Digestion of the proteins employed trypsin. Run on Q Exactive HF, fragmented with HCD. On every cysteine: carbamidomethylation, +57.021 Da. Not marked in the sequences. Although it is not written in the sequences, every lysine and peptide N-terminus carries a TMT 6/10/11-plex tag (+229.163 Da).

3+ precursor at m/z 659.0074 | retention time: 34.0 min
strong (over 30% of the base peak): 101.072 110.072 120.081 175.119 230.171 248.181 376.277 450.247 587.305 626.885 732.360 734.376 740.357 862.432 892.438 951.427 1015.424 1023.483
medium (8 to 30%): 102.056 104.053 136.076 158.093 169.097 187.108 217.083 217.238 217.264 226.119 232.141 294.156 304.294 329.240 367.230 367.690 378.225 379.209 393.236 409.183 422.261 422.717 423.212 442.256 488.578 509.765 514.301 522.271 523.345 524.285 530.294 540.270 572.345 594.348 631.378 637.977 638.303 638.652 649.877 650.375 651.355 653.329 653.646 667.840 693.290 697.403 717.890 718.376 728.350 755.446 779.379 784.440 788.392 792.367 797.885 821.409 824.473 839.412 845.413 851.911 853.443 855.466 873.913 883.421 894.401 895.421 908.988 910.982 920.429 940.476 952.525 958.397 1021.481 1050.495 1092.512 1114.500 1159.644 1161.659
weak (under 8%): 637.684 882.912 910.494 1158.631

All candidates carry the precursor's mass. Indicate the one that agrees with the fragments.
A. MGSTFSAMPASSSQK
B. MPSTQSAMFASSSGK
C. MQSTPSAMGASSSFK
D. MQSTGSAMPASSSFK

D
Count of matched b and y ions: 2 for A, 2 for B, 6 for C and 10 for D.

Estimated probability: 99%
Annotated peaks:
230.171 → cleaved tag
734.376 → b5+
101.072 → imm. Q
376.277 → y1+
892.438 → b7+
120.081 → imm. F
1023.483 → b8+
104.053 → imm. M
784.440 → y5+
952.525 → y7+
653.329 → p-NH3+++
697.403 → y4+
523.345 → y2+
821.409 → b6+
855.466 → y6+
Looks chimeric with: M(ox)YSTDDGVQFHAFGR, charge 3, m/z 659.31; its peaks: y1+ 175.119, y2+ 232.141, y3+ 379.209, y4+ 450.247, b2+ 540.270, y5+ 587.305, b4+ 728.350, y7+ 862.432, b6+ 958.397, b7+ 1015.424, b8+ 1114.500